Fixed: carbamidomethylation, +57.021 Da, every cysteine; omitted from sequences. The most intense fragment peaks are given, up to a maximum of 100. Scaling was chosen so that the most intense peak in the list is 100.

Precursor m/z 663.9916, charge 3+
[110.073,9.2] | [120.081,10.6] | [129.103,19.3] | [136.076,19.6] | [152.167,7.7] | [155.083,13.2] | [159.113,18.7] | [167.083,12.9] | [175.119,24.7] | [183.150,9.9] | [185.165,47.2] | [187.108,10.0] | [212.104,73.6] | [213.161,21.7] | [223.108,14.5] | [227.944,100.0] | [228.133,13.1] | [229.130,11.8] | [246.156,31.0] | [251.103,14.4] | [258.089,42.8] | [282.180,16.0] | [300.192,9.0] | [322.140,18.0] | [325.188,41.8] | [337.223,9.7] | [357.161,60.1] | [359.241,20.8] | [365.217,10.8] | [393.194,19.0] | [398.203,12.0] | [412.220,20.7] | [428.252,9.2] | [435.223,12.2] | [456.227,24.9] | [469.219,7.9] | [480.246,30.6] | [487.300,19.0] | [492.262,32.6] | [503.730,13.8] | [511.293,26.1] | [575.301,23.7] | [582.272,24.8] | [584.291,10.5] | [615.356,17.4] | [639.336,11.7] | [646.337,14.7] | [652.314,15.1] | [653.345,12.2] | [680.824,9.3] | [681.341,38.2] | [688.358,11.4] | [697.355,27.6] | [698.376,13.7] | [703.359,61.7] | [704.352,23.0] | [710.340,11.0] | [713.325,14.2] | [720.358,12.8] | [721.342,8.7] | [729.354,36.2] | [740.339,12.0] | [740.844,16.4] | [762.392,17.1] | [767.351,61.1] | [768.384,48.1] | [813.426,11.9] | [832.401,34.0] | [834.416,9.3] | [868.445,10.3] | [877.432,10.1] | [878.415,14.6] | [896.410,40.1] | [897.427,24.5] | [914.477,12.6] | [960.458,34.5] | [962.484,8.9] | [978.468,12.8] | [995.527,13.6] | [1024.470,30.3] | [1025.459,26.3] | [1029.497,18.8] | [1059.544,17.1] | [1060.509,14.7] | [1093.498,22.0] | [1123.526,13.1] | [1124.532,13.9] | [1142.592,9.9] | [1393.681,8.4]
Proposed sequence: VSPNLPCVVQEGAM[Oxidation]VM[Oxidation]AR [99%]
Share of listed intensity explained: 44%; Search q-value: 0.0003; Neutral mass: 1988.953 Da; Order not shown by the fragments: V1-S2, P3-N4, P6-C7, A13-M14
Fragment matches: y7-CH4SO (703.359) | y7 (767.351) | int(PCV) (357.161) | b7 (768.384) | int(PNL) (325.188) | y8 (896.410) | int(PNLPCV) (681.341) | y9-CH4SO (960.458) | y8-CH4SO (832.401) | y4 (492.262) | y2 (246.156) | y9 (1024.470) | b5 (511.293) | int(PCVV) (456.227) | int(PNLPC) (582.272) | y1 (175.119) | y5-CH4SO (575.301) | int(SPNL) (412.220) | y3 (393.194) | a2 (159.113) | y13^2+ M+1 (740.844) | y6-CH4SO (646.337) | y10 M+1 (1124.532) | y9-H2O^2+ (503.730) | y10 (1123.526) | b4 (398.203) | y13^2+ (740.339) | y2-NH3 (229.130) | y6 (710.340) | int(PCVVQ) (584.291) | b2 (187.108)
Looks chimeric with: VLSYAPGPLDTDM[Oxidation]QQLAR (3+), giving b2 (213.161) | b3 (300.192) | y3 (359.241) | y4 (487.300) | y5 (615.356) | y6 (762.392) | y8 (978.468) | y9 (1093.498)

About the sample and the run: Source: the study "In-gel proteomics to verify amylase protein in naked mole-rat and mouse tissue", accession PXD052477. Species in the dataset: Mus musculus and Heterocephalus glaber. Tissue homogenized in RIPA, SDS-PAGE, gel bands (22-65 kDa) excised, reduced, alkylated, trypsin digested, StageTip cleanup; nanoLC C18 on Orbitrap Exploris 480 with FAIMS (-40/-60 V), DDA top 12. The sample: extract: in-gel tryptic digest. Digestion enzyme: trypsin. The peptide ions were fragmented by HCD; the mass spectrometer was Orbitrap Exploris 480.